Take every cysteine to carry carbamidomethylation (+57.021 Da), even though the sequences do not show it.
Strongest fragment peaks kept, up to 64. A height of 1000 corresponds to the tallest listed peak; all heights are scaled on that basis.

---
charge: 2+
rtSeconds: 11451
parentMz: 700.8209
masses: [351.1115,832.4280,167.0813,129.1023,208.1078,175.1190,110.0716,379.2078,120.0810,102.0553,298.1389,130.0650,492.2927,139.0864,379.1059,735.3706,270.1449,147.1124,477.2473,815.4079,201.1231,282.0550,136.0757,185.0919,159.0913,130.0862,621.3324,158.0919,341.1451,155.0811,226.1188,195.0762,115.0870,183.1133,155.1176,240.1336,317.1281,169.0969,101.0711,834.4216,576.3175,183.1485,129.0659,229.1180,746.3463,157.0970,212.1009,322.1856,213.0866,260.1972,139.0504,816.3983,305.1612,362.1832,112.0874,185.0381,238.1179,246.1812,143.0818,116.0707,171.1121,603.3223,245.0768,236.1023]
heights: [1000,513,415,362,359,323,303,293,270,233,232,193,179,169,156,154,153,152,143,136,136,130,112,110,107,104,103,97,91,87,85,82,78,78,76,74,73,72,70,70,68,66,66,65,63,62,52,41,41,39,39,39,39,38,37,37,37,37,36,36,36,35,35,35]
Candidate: IDS(ph)LMNAVGCLK (probable, 90%)
Molecular formula: C55H98N15O21PS2 | Monoisotopic mass: 1399.6241 Da | Error: +2.3 ppm | Intensity explained: 15% | Neutral mass: 1399.627 Da
Interpreted peaks:
ion	m/z
y1-H2O	129.1023
y1-NH3	130.0862
y1	147.1124
a2	201.1231
b2	229.1180
y2	260.1972
b3-H3PO4	298.1389
y4	477.2473
y5	576.3175

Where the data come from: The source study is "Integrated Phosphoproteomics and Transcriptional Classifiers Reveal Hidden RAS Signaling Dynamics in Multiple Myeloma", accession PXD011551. Material from Homo sapiens was analysed. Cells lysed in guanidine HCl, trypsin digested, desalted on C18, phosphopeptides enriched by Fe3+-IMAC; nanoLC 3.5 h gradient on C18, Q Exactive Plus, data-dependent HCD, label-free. Sample conditions: health: multiple myeloma; strain: MM.1S; extract: phosphopeptide enrichment (Fe3+-IMAC). Proteins were proteolysed with trypsin. Fragment spectra were generated by HCD and measured on Q Exactive Plus.